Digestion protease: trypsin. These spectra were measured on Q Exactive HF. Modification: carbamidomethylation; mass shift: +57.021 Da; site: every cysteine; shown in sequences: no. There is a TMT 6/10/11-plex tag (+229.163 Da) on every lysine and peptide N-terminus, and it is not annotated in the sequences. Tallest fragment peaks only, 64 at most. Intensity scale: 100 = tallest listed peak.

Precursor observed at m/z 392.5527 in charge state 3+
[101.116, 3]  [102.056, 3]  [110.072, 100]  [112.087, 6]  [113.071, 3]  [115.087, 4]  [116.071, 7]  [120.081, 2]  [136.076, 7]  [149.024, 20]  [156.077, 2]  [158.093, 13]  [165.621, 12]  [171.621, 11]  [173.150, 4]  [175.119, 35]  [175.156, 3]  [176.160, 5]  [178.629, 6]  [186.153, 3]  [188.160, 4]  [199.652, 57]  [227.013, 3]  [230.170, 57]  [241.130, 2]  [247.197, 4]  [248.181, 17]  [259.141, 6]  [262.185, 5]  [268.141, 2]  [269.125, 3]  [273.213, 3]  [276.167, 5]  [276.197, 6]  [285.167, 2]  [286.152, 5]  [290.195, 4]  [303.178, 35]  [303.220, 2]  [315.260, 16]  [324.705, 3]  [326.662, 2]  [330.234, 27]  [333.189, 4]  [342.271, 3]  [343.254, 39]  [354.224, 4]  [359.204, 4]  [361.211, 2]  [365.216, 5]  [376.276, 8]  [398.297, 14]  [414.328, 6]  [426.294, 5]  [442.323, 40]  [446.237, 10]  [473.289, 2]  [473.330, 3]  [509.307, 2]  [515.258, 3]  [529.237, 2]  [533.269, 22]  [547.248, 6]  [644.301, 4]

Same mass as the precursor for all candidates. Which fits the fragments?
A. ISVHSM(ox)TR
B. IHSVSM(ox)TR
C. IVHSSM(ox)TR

Answer C: IVHSSM(ox)TR.

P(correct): 0.98
Peak annotations:
| m/z | ion |
|---|---|
| 175.119 | y1 +R |
| 276.167 | y2 +T |
| 343.254 | b1 +I |
| 442.323 | b2 +V |
| 290.195 | b3^2 +H |
| 158.093 | y1-NH3 |
| 259.141 | y2-NH3 |
| 359.204 | y3-CH4SO |
| 446.237 | y4-CH4SO |
| 533.269 | y5-CH4SO |
| 324.705 | b4-H2O^2 |
| 315.260 | a1 |
| 414.328 | a2 |
| 110.072 | imm H |
| 112.087 | imm R-NH3 |
| 230.170 | whole tag |